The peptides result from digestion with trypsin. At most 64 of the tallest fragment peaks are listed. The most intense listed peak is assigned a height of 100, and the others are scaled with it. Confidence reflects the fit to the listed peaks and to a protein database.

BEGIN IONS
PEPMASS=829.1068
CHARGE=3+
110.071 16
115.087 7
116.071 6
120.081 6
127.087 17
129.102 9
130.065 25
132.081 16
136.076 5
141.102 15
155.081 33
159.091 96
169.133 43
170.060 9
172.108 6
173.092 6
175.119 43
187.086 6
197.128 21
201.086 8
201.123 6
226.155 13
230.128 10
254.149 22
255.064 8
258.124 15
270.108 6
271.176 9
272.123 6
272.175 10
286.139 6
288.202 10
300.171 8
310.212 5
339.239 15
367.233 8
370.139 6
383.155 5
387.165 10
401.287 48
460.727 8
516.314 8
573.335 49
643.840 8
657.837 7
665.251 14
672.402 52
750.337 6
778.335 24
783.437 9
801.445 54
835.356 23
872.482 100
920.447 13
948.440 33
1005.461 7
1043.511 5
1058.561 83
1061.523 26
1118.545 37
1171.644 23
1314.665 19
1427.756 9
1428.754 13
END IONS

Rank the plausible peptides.
1. GPDEEHLGILGPVIWAEVGDIIR | secure, 99%

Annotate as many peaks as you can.
immonium H 110.071, a2 127.087, b2 155.081, immonium W 159.091, internal PV-28 169.133, internal AE-28 173.092, y1 175.119, internal PV 197.128, internal AE 201.086, internal WA-28 230.128, internal GPV 254.149, internal WA 258.124, b3 270.108, y2-17 271.176, internal VGD 272.123, internal IW-28 272.175, internal EVG 286.139, y2 288.202, internal IW 300.171, internal PVI 310.212, internal LGPV 367.233, internal WAE 387.165, y3 401.287, y4 516.314, y5 573.335, b13^2 657.837, b6 665.251, y6 672.402, a7 750.337, b7 778.335, y7-18 783.437, y7 801.445, b8 835.356, y8 872.482, a9 920.447, b9 948.440, b10-18 1043.511, y9 1058.561, b10 1061.523, b11 1118.545, y10 1171.644, b13 1314.665, b14 1427.756, b14 isotope 1428.754

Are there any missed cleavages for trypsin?
Missed sites: 0.

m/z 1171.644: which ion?
The m/z 1171.644 peak is y10, meaning the last 10 residues (IWAEVGDIIR), charge 1+.

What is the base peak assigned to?
The peak at m/z 872.482 comes from y8, that is, the last 8 residues (AEVGDIIR), charge 1+.

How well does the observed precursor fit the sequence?
From the calculated m/z, 829.1077, an error of -1.1 ppm follows.